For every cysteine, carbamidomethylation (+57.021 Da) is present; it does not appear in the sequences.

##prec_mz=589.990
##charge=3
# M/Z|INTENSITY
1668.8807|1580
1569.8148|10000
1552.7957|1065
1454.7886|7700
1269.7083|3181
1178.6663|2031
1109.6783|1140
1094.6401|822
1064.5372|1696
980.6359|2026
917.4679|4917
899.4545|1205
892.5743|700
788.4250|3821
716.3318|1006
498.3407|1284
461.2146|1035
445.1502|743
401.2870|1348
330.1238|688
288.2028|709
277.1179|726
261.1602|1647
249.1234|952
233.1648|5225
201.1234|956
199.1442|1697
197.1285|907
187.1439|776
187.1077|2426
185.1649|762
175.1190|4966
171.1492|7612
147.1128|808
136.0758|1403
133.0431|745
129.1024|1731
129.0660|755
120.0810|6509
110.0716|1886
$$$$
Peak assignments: 175.1190 [y(1) +R], 288.2028 [y(2) +L], 401.2870 [y(3) +L], 498.3407 [y(4) +P], 980.6359 [y(9)], 1109.6783 [y(10) +E], 1269.7083 [y(11) +C], 1454.7886 [y(13) +GQ], 1569.8148 [y(14) +D], 1668.8807 [y(15) +V], 199.1442 [b(2) +VV], 892.5743 [y(8)-NH3], 1552.7957 [y(14)-NH3], 788.4250 [b(15)-H2O++], 171.1492 [a(2)], 133.0431 [imm. C(cam)]
Sequence: VVDGQCEAAALRPLLR (confidence 0.99)
Modified residues: only the fixed ones
Calculated mass: 1766.9461 Da
Cleavages seen: 10 of 15
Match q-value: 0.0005
Precursor neutral mass: 1766.948 Da

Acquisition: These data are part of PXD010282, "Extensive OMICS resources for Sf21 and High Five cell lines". The study covers Spodoptera frugiperda and Trichoplusia ni. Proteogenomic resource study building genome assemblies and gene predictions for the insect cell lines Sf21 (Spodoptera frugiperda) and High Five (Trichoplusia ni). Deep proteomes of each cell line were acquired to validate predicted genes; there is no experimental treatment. Conditions of this sample: strain: Sf21; material: cells; extract: tryptic peptides, high pH reversed-phase prefractionated; method: MaxQuant Andromeda peak list, HCD FTMS. Protease: trypsin. These are deconvoluted peaks, so an ion of higher charge, the precursor included, can appear at its 1+ m/z.